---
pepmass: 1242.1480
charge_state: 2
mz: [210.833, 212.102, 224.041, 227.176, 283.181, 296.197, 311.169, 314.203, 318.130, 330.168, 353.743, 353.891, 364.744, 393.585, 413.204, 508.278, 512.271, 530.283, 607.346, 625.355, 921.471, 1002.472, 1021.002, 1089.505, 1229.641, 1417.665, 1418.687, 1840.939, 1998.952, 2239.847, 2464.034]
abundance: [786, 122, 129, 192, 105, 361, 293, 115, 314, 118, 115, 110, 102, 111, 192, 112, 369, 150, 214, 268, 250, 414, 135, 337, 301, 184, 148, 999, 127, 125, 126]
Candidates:
  LLSETVPNVIAGSISPEKQDEEK | 90%
Modifications: none | Elemental formula: C107H179N27O40 | Monoisotopic mass: 2482.2803 Da | Mass error: +0.5 ppm | Bonds covered: 6 of 22 | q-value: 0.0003 | Protein's organism: Bacillus subtilis | Order not fixed by the main ion series: E4-V6, P7-I10, A11-I14, P16-K23
Fragment assignments:
1002.472: y(8)
1089.505: y(9)
1417.665: y(13)
1840.939: y(17)
227.176: b(2)
314.203: b(3)
296.197: b(3)-18
625.355: b(6)-18
311.169: int. VPN
318.130: int. SET
330.168: int. LSE

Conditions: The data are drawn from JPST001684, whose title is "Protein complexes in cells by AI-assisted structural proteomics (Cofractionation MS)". Taxonomy: Bacillus subtilis subsp. subtilis str. 168. Sample conditions: strain: 168. The digesting enzyme was trypsin. Which instrument? Q Exactive.